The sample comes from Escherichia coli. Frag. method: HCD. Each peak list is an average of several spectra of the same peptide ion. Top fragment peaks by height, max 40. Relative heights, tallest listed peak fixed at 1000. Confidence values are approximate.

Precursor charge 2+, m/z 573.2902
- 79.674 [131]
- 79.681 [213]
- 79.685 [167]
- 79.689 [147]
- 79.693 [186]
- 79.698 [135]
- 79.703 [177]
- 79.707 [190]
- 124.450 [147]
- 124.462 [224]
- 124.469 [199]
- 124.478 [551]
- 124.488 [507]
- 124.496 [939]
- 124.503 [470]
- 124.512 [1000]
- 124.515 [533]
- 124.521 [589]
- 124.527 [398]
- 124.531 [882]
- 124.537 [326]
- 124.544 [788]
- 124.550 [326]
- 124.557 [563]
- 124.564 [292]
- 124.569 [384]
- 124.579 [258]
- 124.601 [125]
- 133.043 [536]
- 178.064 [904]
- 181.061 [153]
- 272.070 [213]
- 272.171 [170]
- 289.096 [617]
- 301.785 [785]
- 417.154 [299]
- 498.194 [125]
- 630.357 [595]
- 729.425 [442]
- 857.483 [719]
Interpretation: C[Carbamidomethyl]QQVTRPVAS
ID confidence: probable, 90%
Other possibilities: none
Calculated monoisotopic mass: 1144.5659 Da | Explained intensity: 21% | Organism: Escherichia coli
Labelled peaks:
- 79.674 [131] n/a
- 79.681 [213] n/a
- 79.685 [167] n/a
- 79.689 [147] n/a
- 79.693 [186] n/a
- 79.698 [135] n/a
- 79.703 [177] n/a
- 79.707 [190] n/a
- 124.450 [147] n/a
- 124.462 [224] n/a
- 124.469 [199] n/a
- 124.478 [551] n/a
- 124.488 [507] n/a
- 124.496 [939] n/a
- 124.503 [470] n/a
- 124.512 [1000] n/a
- 124.515 [533] n/a
- 124.521 [589] n/a
- 124.527 [398] n/a
- 124.531 [882] n/a
- 124.537 [326] n/a
- 124.544 [788] n/a
- 124.550 [326] n/a
- 124.557 [563] n/a
- 124.564 [292] n/a
- 124.569 [384] n/a
- 124.579 [258] n/a
- 124.601 [125] n/a
- 133.043 [536] a1
- 178.064 [904] n/a
- 181.061 [153] n/a
- 272.070 [213] b2-NH3
- 272.171 [170] n/a
- 289.096 [617] b2
- 301.785 [785] n/a
- 417.154 [299] b3
- 498.194 [125] n/a
- 630.357 [595] y6
- 729.425 [442] y7
- 857.483 [719] y8